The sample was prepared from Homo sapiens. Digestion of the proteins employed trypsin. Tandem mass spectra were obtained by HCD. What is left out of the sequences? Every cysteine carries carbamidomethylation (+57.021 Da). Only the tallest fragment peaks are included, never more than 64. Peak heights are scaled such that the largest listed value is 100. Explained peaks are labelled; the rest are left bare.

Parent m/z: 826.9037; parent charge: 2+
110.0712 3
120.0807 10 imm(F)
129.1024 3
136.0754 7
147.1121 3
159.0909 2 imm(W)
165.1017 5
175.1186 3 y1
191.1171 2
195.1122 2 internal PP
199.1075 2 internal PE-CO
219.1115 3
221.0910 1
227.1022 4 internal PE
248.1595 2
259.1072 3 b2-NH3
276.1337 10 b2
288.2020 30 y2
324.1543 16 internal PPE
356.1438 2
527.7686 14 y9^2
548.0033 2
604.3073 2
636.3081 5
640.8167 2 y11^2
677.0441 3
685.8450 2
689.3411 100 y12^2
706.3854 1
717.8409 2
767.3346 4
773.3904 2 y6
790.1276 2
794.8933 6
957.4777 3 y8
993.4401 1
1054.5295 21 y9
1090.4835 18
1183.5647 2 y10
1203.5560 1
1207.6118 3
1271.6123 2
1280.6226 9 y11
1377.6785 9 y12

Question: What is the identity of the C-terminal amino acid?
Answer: R, that is, arginine.

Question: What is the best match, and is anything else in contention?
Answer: FQPPEPPSPWSDIR 99%

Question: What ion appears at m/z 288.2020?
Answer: Ion: y2. m/z: 288.2020. Corresponds to the last 2 residues (IR), charge 1+.

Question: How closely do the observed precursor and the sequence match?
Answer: The theoretical m/z is 826.9070, which gives an error of -4.0 ppm.

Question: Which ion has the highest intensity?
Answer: m/z 689.3411, ion y12^2, the last 12 residues (PPEPPSPWSDIR), charge 2+.